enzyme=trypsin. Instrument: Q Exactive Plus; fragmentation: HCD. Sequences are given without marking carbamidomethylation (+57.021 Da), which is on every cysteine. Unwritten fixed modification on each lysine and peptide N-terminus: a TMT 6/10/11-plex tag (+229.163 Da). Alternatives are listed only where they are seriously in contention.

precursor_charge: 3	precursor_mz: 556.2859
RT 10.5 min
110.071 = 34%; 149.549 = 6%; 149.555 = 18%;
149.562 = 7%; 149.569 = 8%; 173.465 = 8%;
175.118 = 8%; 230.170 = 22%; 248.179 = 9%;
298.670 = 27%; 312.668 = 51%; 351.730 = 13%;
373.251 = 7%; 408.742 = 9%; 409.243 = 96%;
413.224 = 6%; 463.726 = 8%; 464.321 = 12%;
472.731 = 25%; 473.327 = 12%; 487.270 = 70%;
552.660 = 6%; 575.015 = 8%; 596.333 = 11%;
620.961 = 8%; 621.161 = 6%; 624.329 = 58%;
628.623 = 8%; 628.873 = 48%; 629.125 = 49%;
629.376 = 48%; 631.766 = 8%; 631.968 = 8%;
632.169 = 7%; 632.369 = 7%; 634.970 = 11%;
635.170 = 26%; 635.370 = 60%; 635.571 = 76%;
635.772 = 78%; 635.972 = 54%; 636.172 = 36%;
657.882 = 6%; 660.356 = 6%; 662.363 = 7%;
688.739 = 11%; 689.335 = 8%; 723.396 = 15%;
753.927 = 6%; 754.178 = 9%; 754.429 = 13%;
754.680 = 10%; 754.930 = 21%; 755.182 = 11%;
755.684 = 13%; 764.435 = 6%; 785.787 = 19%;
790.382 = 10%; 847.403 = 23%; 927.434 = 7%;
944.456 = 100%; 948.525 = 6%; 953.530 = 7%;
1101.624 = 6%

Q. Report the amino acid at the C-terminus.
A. R (arginine).

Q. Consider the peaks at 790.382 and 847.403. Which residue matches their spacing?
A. A residue mass of 57.021, that of glycine (G), matches the observed gap of 57.021.

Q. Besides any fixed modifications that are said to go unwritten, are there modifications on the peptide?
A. No.

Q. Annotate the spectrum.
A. 110.071 -> immonium H, 175.118 -> y_1, 230.170 -> tag ion, 312.668 -> b_4^2+, 413.224 -> y_3, 463.726 -> y_8-H2O^2+, 472.731 -> y_8^2+, 487.270 -> b_3, 596.333 -> a_4, 624.329 -> b_4, 689.335 -> y_5, 723.396 -> b_5, 790.382 -> y_6, 847.403 -> y_7, 927.434 -> y_8-NH3, 944.456 -> y_8

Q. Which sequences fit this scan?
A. DAAHVPGTFEHTR
Certainty: 0.99
Other candidates: none close